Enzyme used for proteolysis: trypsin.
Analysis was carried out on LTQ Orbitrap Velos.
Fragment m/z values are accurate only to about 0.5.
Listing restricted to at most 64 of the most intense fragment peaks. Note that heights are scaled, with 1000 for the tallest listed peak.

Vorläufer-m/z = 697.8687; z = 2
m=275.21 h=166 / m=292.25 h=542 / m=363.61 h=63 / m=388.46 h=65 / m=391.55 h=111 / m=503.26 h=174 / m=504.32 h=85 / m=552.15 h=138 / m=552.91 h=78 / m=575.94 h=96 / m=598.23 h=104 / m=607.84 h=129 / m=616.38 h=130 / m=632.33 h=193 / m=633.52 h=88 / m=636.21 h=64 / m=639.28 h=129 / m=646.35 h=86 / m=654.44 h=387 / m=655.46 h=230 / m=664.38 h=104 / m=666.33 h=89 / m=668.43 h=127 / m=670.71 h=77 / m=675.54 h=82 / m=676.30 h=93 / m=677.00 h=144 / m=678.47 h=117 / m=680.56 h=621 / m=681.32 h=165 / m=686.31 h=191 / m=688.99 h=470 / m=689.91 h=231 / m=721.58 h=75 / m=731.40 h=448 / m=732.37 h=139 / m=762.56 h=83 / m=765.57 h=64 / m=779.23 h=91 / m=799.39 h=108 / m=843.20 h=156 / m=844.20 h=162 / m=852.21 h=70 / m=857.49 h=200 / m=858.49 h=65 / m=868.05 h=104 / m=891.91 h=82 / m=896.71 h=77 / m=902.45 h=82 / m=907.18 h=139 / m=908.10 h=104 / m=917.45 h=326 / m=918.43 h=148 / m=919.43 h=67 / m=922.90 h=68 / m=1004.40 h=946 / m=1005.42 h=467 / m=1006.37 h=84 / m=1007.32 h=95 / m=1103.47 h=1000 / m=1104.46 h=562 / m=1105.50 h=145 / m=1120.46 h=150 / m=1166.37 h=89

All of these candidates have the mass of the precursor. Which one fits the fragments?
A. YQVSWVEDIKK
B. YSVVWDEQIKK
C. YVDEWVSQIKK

YQVSWVEDIKK, option A. Matches (b and y ions) = 15 for A, 5 for B and 5 for C.

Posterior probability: 99%
Matched peaks: {"275.21": "y2", "503.26": "y4", "632.33": "y5", "731.40": "y6", "917.45": "y7", "1004.40": "y8", "1103.47": "y9", "292.25": "b2", "664.38": "b5", "1007.32": "b8", "1120.46": "b9", "636.21": "a5", "688.99": "prec-H2O++", "633.52": "y5 13C", "732.37": "y6 13C", "918.43": "y7 13C", "1005.42": "y8 13C", "1104.46": "y9 13C"}